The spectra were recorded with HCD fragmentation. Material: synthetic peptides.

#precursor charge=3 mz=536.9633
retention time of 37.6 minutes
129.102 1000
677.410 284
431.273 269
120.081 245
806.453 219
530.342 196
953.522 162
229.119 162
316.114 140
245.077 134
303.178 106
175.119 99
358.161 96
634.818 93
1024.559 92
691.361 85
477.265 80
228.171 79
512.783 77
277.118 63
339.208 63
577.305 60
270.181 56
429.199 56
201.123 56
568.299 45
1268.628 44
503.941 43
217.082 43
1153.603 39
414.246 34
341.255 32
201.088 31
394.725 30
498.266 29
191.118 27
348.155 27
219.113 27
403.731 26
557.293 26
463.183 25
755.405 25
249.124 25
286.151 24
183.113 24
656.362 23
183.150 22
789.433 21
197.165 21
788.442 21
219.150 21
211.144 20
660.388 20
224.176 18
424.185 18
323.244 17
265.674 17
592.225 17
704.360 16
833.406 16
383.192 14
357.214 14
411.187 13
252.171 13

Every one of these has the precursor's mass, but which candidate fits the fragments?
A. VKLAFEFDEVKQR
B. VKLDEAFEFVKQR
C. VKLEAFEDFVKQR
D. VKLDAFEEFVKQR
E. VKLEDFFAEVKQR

Best fit: B

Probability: 99%
Peaks accounted for:
ion	m/z
y1	175.119
y2	303.178
y3	431.273
y4	530.342
y4++	265.674
y5	677.410
y5++	339.208
y6	806.453
y6++	403.731
y7	953.522
y7++	477.265
y8	1024.559
y8++	512.783
y9	1153.603
y9++	577.305
y10	1268.628
y10++	634.818
y11++	691.361
y12++	755.405
y12+++	503.941
b2	228.171
b3	341.255
b6	656.362
y2-NH3	286.151
y3-NH3	414.246
y5-NH3	660.388
y6-H2O	788.442
y6-NH3	789.433
y6-H2O++	394.725
b2-NH3	211.144
b3-H2O	323.244
b5-NH3	568.299
int(AF-CO)	191.118
int(EA)	201.088
int(LD-CO)	201.123
int(DE-CO)	217.082
int(AF)	219.113
int(LD)	229.119
int(DE)	245.077
int(FE-CO)	249.124
int(FE)	277.118
int(DEA)	316.114
int(EAF)	348.155
int(KLD)	357.214
int(LDE)	358.161
int(FEF)	424.185
int(LDEA)	429.199
int(DEAF)	463.183
immonium F	120.081